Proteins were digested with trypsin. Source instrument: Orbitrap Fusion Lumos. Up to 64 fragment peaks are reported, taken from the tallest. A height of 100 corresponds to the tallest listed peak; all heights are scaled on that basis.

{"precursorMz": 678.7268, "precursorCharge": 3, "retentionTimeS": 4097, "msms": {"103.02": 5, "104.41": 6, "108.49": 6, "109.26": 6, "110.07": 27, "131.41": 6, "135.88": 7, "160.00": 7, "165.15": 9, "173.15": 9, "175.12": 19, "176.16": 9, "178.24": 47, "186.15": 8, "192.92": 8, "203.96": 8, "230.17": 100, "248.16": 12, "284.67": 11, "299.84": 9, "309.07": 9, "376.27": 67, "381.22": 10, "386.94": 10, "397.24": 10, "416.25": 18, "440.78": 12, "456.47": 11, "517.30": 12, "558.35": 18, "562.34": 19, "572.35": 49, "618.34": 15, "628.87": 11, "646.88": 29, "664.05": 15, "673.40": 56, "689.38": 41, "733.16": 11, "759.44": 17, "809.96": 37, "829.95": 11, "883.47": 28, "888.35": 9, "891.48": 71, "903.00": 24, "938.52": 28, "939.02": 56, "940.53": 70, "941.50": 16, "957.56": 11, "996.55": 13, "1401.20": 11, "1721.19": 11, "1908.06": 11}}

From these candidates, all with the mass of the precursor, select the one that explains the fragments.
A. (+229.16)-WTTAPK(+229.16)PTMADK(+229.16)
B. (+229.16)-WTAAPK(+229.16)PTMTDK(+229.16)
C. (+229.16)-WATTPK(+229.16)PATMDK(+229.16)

A ((+229.16)-WTTAPK(+229.16)PTMADK(+229.16)).

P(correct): 99%
Peak annotations: tag ion at 230.17; y6 at 891.48; y1 at 376.27; y8++ at 673.40; b6++ at 572.35; b4 at 689.38; y11++ at 809.96; y3 at 562.34; b1 at 416.25; y10++ at 759.44; b3 at 618.34; b2 at 517.30; b11++ at 829.95